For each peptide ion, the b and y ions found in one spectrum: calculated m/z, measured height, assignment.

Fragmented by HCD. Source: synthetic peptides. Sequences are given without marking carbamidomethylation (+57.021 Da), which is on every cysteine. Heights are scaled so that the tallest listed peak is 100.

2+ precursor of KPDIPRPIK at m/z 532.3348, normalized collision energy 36
147.113 / 8 y(1)
226.155 / 13 b(2)
341.182 / 7 b(3)
357.250 / 5 y(3)
454.266 / 5 b(4)
459.282 / 3 b(8)(2+)
468.287 / 31 y(8)(2+)
513.351 / 3 y(4)
610.404 / 49 y(5)
723.488 / 54 y(6)
838.515 / 28 y(7)
917.557 / 4 b(8)
935.567 / 100 y(8)

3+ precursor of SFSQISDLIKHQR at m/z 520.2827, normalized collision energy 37
175.119 / 35 y(1)
220.622 / 8 y(3)(2+)
235.108 / 55 b(2)
284.669 / 6 y(4)(2+)
303.178 / 27 y(2)
322.140 / 6 b(3)
341.211 / 5 y(5)(2+)
397.753 / 18 y(6)(2+)
440.236 / 86 y(3)
455.267 / 11 y(7)(2+)
498.783 / 56 y(8)(2+)
555.325 / 58 y(9)(2+)
568.331 / 91 y(4)
619.354 / 9 y(10)(2+)
662.870 / 58 y(11)(2+)
681.415 / 52 y(5)
794.500 / 34 y(6)
909.526 / 30 y(7)
996.559 / 100 y(8)
1109.643 / 45 y(9)

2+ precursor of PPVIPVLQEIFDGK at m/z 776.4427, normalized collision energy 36
147.113 / 11 y(1)
195.113 / 18 b(2)
204.134 / 55 y(2)
294.181 / 100 b(3)
319.161 / 31 y(3)
407.265 / 76 b(4)
466.230 / 32 y(4)
504.318 / 6 b(5)
573.314 / 7 y(10)(2+)
579.314 / 21 y(5)
603.386 / 22 b(6)
629.856 / 1 y(11)(2+)
708.356 / 13 y(6)
716.471 / 16 b(7)
836.415 / 9 y(7)
844.529 / 7 b(8)
949.499 / 20 y(8)
973.572 / 21 b(9)
1048.567 / 4 y(9)
1086.656 / 5 b(10)
1145.620 / 80 y(10)
1258.704 / 8 y(11)
1357.773 / 2 y(12)

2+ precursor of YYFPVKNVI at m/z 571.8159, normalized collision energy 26
132.102 / 15 y(1)
231.170 / 2 y(2)
327.134 / 97 b(2)
335.218 / 12 y(6)(2+)
345.213 / 2 y(3)
408.753 / 31 y(7)(2+)
456.734 / 3 b(7)(2+)
473.308 / 12 y(4)
474.202 / 12 b(3)
506.269 / 2 b(8)(2+)
669.429 / 100 y(6)
670.324 / 2 b(5)
798.419 / 3 b(6)
816.498 / 76 y(7)
912.461 / 18 b(7)
979.561 / 6 y(8)
1011.530 / 20 b(8)

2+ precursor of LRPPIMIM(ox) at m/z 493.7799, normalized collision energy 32
166.053 / 100 y(1)
270.192 / 15 b(2)
279.137 / 30 y(2)
354.715 / 4 b(6)(2+)
410.178 / 4 y(3)
577.382 / 32 b(5)
708.423 / 79 b(6)
717.367 / 14 y(6)
821.507 / 32 b(7)

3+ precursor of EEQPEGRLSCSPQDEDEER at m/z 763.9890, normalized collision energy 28
175.119 / 2 y(1)
259.092 / 3 b(2)
304.162 / 3 y(2)
387.151 / 4 b(3)
433.204 / 3 y(3)
509.210 / 15 y(8)(2+)
548.231 / 3 y(4)
552.726 / 3 y(9)(2+)
677.274 / 5 y(5)
792.301 / 8 y(6)
839.360 / 11 y(14)(2+)
903.882 / 4 y(15)(2+)
920.359 / 4 y(7)
952.408 / 100 y(16)(2+)
1016.437 / 6 y(17)(2+)
1017.412 / 13 y(8)
1104.444 / 4 y(9)
1273.548 / 2 b(11)